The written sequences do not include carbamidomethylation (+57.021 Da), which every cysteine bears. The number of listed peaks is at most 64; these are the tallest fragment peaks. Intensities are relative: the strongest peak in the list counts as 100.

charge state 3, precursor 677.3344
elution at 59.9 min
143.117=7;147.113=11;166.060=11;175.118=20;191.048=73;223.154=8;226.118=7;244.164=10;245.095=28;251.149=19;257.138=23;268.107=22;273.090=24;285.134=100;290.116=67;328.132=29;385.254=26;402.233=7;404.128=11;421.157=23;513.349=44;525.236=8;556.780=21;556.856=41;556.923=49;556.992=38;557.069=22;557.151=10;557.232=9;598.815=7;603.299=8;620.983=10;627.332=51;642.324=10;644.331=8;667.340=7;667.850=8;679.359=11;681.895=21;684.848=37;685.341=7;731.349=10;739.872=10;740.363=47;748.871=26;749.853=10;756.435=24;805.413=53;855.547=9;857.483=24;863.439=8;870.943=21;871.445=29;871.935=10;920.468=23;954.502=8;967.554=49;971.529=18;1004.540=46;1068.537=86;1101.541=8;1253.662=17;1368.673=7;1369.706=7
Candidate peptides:
  [Carbamyl]-M[Oxidation]VMIQDGPQNTGADKPLR (0.99)
Chemical formula: C83H140N26O29S2
Error: +4.6 ppm
Matched intensity: 44%
Cleavages seen: 13 of 17
From protein: Far upstream element-binding protein 1 (FUBP1, Q96AE4)
Location: 219-236
Protein's organism: Homo sapiens
Measured neutral mass: 2028.981 Da
Matched peaks:
y1 175.118
y3 385.254
y4 513.349
y7 756.435
y8 857.483
y9 971.529
y11^2+ 598.815
y12 1253.662
y12^2+ 627.332
y13 1368.673
y13^2+ 684.848
y14^2+ 748.871
y15^2+ 805.413
y16^2+ 870.943
y17^2+ 920.468
b1 191.048
b2 290.116
b3 421.157
y9-17 954.502
y14-18^2+ 739.872
y14-17^2+ 740.363
b2-64 226.118
y16^2+ isotope 871.445

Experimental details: The sample was sourced from Homo sapiens. Experimental condition: strain: NB4; material: cells; medium: RPMI-1640; method: label-free nanoLC-MS/MS, Q Exactive, Top10 HCD. Protease for the digest: trypsin. Precursor fragmentation: HCD.